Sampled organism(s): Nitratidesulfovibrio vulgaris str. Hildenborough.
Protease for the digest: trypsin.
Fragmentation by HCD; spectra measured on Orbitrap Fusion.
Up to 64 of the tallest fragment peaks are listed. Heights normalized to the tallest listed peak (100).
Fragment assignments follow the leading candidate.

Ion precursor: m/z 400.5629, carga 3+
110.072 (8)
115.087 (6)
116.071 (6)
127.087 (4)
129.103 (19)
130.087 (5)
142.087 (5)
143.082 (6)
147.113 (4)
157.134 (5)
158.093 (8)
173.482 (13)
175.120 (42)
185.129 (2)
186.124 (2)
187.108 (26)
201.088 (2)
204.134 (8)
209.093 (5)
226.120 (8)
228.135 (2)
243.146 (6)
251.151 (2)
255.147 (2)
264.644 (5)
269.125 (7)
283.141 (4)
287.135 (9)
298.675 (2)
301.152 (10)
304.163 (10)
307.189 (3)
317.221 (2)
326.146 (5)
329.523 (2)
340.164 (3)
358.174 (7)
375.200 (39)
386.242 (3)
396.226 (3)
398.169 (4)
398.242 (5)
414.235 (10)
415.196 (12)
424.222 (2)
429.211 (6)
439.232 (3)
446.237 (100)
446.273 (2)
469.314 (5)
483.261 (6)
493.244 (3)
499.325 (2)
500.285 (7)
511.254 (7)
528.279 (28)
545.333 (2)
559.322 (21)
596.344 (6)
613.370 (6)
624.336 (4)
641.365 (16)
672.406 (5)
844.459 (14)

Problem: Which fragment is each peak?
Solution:
- 175.120: y1
- 304.163: y2
- 375.200: y3
- 446.237: y4
- 559.322: y5
- 672.406: y6
- 844.459: y8
- 228.135: b2
- 528.279: b5
- 264.644: b5^2+
- 641.365: b6
- 158.093: y1-NH3
- 287.135: y2-NH3
- 358.174: y3-NH3
- 429.211: y4-NH3
- 396.226: b4-NH3
- 511.254: b5-NH3
- 624.336: b6-NH3
- 500.285: a5
- 613.370: a6
- 115.087: internal AA-CO
- 143.082: internal AA
- 157.134: internal LA-CO
- 185.129: internal LA
- 186.124: internal KG
- 201.088: internal AE
- 243.146: internal NK
- 301.152: internal KGD
- 414.235: internal KGDI
- 415.196: internal NKGD

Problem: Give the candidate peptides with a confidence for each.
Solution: INKGDILAAER
ID confidence: secure
Next best: none